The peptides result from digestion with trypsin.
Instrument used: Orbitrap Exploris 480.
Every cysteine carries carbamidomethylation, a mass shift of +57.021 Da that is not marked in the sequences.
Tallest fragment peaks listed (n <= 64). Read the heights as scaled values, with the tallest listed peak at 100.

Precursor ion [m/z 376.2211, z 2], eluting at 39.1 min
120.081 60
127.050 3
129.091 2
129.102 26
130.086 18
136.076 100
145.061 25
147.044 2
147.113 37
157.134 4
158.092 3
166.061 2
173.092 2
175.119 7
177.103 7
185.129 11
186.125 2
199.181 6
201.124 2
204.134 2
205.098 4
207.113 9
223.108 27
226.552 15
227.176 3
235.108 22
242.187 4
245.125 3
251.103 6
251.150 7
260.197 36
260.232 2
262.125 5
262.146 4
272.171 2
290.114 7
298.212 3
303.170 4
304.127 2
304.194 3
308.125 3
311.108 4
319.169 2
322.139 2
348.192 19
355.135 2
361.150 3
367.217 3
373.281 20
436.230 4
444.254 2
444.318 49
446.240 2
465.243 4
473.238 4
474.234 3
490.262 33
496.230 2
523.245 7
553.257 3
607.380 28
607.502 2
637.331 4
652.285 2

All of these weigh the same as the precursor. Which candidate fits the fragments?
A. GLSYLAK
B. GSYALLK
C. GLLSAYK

Candidate B. b and y ion matches: 1 for A, 8 for B and 1 for C.

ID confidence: 99%
Fragment matches:
| m/z | ion |
|---|---|
| 127.050 | b2-H2O |
| 129.102 | y1-H2O |
| 130.086 | y1-NH3 |
| 136.076 | Imm-Y |
| 145.061 | b2 |
| 147.113 | y1 |
| 157.134 | int(AL-CO) |
| 185.129 | int(AL) |
| 199.181 | int(LL-CO) |
| 207.113 | int(YA-CO) |
| 223.108 | int(SY-CO) |
| 227.176 | int(LL) |
| 235.108 | int(YA) |
| 242.187 | y2-H2O |
| 251.103 | int(SY) |
| 260.197 | y2 |
| 290.114 | b3-H2O |
| 298.212 | int(ALL) |
| 304.127 | int(SYA-H2O) |
| 304.194 | y5++ |
| 308.125 | b3 |
| 322.139 | int(SYA) |
| 348.192 | int(YAL) |
| 361.150 | b4-H2O |
| 367.217 | parent-H2O++ |
| 373.281 | y3 |
| 444.318 | y4 |
| 474.234 | b5-H2O |
| 607.380 | y5 |